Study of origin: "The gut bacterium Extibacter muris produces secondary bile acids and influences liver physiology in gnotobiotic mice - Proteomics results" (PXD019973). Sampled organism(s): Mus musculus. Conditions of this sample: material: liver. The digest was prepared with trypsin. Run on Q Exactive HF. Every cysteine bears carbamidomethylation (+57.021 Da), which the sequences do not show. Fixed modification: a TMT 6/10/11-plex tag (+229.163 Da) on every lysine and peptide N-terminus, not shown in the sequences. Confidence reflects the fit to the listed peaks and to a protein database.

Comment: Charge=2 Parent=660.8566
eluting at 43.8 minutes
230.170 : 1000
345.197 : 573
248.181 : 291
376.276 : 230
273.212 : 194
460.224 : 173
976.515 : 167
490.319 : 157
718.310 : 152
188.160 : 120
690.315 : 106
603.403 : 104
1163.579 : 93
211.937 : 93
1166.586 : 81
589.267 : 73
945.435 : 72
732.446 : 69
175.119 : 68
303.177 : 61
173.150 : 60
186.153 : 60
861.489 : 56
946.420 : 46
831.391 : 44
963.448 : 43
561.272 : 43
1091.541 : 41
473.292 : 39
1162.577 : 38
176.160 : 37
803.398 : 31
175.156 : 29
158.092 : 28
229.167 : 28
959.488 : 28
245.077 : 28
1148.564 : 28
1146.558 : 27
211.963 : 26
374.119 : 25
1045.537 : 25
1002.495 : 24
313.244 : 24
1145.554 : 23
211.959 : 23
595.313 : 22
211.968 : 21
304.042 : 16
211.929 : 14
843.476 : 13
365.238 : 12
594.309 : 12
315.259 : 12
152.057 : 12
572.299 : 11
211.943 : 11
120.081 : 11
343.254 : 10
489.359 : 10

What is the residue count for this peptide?
The peptide has 7 residues.

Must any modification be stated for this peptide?
Modified: yes (deamidation on N1).

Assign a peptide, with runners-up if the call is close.
N[Deamidated]DEELNK (prob. 99%)

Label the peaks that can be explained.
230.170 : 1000 tag ion
345.197 : 573 b1+
248.181 : 291 none
376.276 : 230 y1+
273.212 : 194 none
460.224 : 173 b2+
976.515 : 167 y6+
490.319 : 157 y2+
718.310 : 152 b4+
188.160 : 120 none
690.315 : 106 a4+
603.403 : 104 y3+
1163.579 : 93 none
211.937 : 93 none
1166.586 : 81 none
589.267 : 73 b3+
945.435 : 72 b6+
732.446 : 69 y4+
175.119 : 68 none
303.177 : 61 none
173.150 : 60 none
186.153 : 60 none
861.489 : 56 y5+
946.420 : 46 none
831.391 : 44 b5+
963.448 : 43 none
561.272 : 43 a3+
1091.541 : 41 none
473.292 : 39 y2-NH3+
1162.577 : 38 none
176.160 : 37 none
803.398 : 31 a5+
175.156 : 29 none
158.092 : 28 none
229.167 : 28 none
959.488 : 28 y6-NH3+
245.077 : 28 int DE
1148.564 : 28 none
1146.558 : 27 none
211.963 : 26 none
374.119 : 25 int DEE
1045.537 : 25 none
1002.495 : 24 none
313.244 : 24 none
1145.554 : 23 none
211.959 : 23 none
595.313 : 22 none
211.968 : 21 none
304.042 : 16 none
211.929 : 14 none
843.476 : 13 y5-H2O+
365.238 : 12 none
594.309 : 12 none
315.259 : 12 none
152.057 : 12 none
572.299 : 11 none
211.943 : 11 none
120.081 : 11 none
343.254 : 10 none
489.359 : 10 none

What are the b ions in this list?
b1, b2, b3, b4, b5 and b6.

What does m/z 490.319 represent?
The ion at m/z 490.319 is y2+, corresponding to the last 2 residues (NK), charge 1+.

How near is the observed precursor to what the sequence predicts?
Calculated m/z 660.8560 implies an error of +0.9 ppm.